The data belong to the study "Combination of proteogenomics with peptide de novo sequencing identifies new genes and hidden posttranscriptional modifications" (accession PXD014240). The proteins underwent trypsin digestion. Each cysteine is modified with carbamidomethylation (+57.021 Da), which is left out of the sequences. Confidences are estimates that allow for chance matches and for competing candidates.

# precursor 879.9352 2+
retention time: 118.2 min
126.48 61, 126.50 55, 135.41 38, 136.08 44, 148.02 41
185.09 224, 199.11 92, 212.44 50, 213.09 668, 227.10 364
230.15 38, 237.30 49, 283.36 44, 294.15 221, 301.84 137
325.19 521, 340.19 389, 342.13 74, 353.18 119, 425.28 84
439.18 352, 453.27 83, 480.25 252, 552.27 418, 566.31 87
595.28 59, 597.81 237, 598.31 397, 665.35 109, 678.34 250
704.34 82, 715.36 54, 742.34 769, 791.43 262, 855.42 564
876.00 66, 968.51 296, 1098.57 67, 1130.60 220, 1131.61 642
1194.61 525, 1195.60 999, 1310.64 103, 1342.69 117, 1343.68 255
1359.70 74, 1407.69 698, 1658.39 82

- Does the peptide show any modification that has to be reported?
  Yes. Present: cyclisation to pyroglutamate on the N-terminus and oxidation on M15.

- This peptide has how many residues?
  16 amino acid residues.

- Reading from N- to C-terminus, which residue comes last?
  Residue: lysine (K).

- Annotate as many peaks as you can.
  294.15 y2 +M(ox)K, 480.25 y4 +SV, 595.28 y5 +D, 742.34 y6 +F, 855.42 y7 +I, 968.51 y8 +L, 1194.61 y10 +PE, 597.81 y10(2+), 353.18 b4, 678.34 y6-CH4SO, 791.43 y7-CH4SO, 1342.69 y12-CH4SO, 325.19 a4, 340.19 internal PEL, 439.18 internal PDPE, 453.27 internal PELI, 552.27 internal PDPEL, 665.35 internal PDPELI, 715.36 internal PELIFD

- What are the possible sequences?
  * (pyro)-QGALPDPELIFDSVM(ox)K 99%

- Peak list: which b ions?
  b4.

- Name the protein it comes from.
  Linoleate diol synthase (SMACR_09193, A0A8S9A3N1), residues 210 to 225.

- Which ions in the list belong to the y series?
  y2, y4, y5, y6, y7, y8 and y10.

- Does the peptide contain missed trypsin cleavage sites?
  Missed sites: 0.